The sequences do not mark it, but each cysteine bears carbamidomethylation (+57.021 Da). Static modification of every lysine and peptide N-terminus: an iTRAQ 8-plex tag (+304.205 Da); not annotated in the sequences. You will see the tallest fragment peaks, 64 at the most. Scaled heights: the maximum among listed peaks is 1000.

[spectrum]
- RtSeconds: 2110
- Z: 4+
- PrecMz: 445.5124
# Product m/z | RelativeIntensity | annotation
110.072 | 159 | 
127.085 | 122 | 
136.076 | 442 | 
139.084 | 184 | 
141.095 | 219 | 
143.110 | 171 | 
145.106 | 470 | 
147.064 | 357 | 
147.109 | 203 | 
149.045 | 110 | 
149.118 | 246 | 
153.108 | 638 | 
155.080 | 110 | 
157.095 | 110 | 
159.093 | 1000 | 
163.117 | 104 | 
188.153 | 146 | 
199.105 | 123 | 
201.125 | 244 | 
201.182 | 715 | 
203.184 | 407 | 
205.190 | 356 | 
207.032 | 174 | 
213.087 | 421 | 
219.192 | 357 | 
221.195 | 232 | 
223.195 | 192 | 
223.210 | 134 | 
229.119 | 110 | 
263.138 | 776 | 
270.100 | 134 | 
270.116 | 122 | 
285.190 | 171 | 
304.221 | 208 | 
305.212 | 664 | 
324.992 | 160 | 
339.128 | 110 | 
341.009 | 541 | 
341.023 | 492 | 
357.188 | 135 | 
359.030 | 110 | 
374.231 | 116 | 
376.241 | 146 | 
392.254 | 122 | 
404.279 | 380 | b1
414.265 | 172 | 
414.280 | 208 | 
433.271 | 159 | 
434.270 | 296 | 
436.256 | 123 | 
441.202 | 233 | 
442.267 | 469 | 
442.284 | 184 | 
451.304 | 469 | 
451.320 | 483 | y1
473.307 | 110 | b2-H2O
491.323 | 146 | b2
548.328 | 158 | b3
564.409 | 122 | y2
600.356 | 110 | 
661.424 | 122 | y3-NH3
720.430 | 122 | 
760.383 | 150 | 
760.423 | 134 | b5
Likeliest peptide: VSGPDLDLNLK 0.90
Formula: C65[13C]14H135N19[15N]2O24
Precursor error: -10.9 ppm
Explained intensity: 10%
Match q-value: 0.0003

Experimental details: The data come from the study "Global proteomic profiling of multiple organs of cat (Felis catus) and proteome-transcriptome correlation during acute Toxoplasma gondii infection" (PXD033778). Origin (species): Felis catus. Experimental condition: time: 7 days post-infection. Cleavage enzyme: trypsin. Recorded on TripleTOF 5600.